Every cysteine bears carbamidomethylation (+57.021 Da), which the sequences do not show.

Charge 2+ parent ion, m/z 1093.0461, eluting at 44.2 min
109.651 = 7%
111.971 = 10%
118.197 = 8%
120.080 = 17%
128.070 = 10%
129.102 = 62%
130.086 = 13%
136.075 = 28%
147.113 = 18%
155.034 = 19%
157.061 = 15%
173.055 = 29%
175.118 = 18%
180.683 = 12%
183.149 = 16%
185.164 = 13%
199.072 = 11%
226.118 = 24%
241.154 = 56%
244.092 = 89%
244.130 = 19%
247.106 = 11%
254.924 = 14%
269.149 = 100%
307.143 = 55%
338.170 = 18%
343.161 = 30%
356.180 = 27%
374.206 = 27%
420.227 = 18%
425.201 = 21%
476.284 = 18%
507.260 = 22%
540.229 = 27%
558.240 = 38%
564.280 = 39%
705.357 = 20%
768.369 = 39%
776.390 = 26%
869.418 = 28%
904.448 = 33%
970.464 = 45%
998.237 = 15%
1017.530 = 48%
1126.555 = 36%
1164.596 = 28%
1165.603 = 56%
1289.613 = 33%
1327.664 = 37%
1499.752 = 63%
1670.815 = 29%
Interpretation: [Delta:H(2)C(2)]-IESSDKPIYGVTTGFGSLCK
Certainty: 90%
PTMs: an acetaldehyde adduct on the N-terminus; Bonds covered: 14 of 19; Observed mass: 2184.078 Da; Order taken from the database: I1-E2, S4-D5, P7-I8, G10-V11, G14-F15
Explained peaks:
- 120.080: imm F
- 129.102: y1-H2O
- 130.086: y1-NH3
- 136.075: imm Y
- 147.113: y1
- 241.154: a2
- 244.130: internal-DK
- 269.149: b2
- 307.143: y2
- 338.170: b3-H2O
- 356.180: b3
- 374.206: internal-PIY
- 420.227: y3
- 425.201: b4-H2O
- 507.260: y4
- 540.229: b5-H2O
- 558.240: b5
- 564.280: y5
- 768.369: y7
- 869.418: y8
- 970.464: y9
- 1126.555: y11
- 1289.613: y12
- 1499.752: y14

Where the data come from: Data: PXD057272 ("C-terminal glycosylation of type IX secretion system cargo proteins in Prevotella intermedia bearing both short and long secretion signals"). The origin of the sample is Prevotella intermedia ATCC 25611 = DSM 20706. Experimental condition: strain: ATCC 25611; medium: brain-heart infusion and tryptic soy broth with hemin, vitamin K and cysteine; time: 24 h growth. Peptides were produced with trypsin as the protease. Spectra were acquired on Orbitrap Fusion Lumos.